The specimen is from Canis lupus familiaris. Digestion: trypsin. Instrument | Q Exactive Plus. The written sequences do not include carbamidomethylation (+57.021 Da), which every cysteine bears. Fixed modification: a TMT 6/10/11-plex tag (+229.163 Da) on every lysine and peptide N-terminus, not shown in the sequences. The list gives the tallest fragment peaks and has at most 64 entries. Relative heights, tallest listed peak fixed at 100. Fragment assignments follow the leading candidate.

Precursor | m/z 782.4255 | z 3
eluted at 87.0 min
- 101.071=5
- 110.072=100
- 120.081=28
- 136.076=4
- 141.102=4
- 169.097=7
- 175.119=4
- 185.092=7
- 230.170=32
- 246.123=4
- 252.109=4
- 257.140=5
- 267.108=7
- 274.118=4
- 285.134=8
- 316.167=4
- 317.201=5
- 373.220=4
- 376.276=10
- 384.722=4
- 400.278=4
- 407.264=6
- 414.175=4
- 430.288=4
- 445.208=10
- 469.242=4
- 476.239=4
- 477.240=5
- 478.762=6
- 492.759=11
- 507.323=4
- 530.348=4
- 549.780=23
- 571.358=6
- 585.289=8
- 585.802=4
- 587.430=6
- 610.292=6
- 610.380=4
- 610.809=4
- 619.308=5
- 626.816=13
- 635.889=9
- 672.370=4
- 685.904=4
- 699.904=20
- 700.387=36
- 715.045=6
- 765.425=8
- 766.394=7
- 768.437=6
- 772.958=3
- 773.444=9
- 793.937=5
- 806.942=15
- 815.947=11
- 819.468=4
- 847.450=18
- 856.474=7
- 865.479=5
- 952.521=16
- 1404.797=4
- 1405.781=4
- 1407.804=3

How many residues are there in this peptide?
16 amino acid residues.

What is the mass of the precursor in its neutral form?
Applying (m/z − 1.00728) × 3 yields 2344.255 Da.

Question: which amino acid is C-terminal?
That is leucine or isoleucine (L/I).

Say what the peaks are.
| m/z | ion |
|---|---|
| 469.242 | y4 |
| 587.430 | b1 +K |
| 407.264 | b3++ +PE |
| 507.323 | b5++ +VT |
| 571.358 | b6++ +Q |
| 699.904 | b8++ +EQ |
| 765.425 | b9++ +M |
| 815.947 | b10++ +T |
| 865.479 | b11++ +V |
| 806.942 | b10-H2O++ |
| 856.474 | b11-H2O++ |
| 414.175 | internal FHE |
| 101.071 | Q immonium |
| 110.072 | H immonium |
| 120.081 | F immonium |
| 230.170 | whole tag |

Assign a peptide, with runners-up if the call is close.
#1 KPEVTQEQMTVFHEAL	0.99

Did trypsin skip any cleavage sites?
The peptide contains none.

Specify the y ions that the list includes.
y4.

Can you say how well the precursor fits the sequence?
Calculated m/z: 782.4240; error: +1.9 ppm.